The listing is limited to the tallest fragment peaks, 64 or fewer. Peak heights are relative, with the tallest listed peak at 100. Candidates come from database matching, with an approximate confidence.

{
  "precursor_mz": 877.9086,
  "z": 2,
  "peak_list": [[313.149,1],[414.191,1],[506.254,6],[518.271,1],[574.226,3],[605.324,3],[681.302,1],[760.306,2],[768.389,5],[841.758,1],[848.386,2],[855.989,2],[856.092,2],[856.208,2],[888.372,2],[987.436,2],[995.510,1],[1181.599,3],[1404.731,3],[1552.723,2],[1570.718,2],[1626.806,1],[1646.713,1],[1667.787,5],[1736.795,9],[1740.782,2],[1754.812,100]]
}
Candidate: SPQTC[+57.0215]WQVYVSNSAK (firm)
Mods: carbamidomethylation on C5
Elemental formula: C76H115N21O25S
Monoisotopic mass: 1753.8094 Da
Mass error: -3.8 ppm
Bonds covered: 10 of 14
Protein's organism: Mus musculus
Observed mass: 1753.803 Da
Order taken from the database: S11-K15
Ions assigned:
313.15	b3
414.19	b4
506.25	y5
574.23	b5
605.32	y6
760.31	b6
768.39	y7
888.37	b7
987.44	b8
995.51	y9
1181.60	y10
1552.72	y13-H2O
1570.72	y13
1667.79	y14
1754.81	precursor

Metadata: Organism(s): Mus musculus. Recorded for this sample: treatment: proximity-dependent biotinylation of Lima1 interactors; extract: anti-biotin antibody enrichment of biotinylated peptides. The proteins underwent trypsin digestion. MS used: timsTOF Pro. Charge deconvolution was applied to those fragments whose charge was readable.